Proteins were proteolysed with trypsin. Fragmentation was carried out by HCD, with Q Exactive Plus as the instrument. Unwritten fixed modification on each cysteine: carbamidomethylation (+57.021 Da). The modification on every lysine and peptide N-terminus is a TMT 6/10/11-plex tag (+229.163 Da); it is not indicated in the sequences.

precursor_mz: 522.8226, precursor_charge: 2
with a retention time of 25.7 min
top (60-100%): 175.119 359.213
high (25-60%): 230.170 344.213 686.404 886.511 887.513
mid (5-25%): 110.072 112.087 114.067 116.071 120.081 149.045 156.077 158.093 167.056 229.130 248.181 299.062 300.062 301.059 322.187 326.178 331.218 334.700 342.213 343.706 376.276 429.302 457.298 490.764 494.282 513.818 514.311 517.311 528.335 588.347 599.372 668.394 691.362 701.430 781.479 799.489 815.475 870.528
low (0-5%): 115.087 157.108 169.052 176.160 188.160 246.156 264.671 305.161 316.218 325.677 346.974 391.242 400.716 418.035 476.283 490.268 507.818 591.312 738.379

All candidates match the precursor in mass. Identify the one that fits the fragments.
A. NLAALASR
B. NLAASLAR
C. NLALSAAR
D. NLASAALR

B
The b and y ions that match come to 9 for A, 12 for B, 10 for C and 9 for D.

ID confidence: secure, 99%
Matched peaks:
- 175.119: y1
- 246.156: y2
- 517.311: y5
- 588.347: y6
- 701.430: y7
- 344.213: b1
- 457.298: b2
- 528.335: b3
- 599.372: b4
- 686.404: b5
- 799.489: b6
- 870.528: b7
- 157.108: y1-H2O
- 158.093: y1-NH3
- 229.130: y2-NH3
- 342.213: y3-NH3
- 668.394: b5-H2O
- 781.479: b6-H2O
- 316.218: a1
- 429.302: a2
- 513.818: prec-H2O(2+)
- 514.311: prec-NH3(2+)
- 112.087: imm. R-NH3
- 230.170: cleaved tag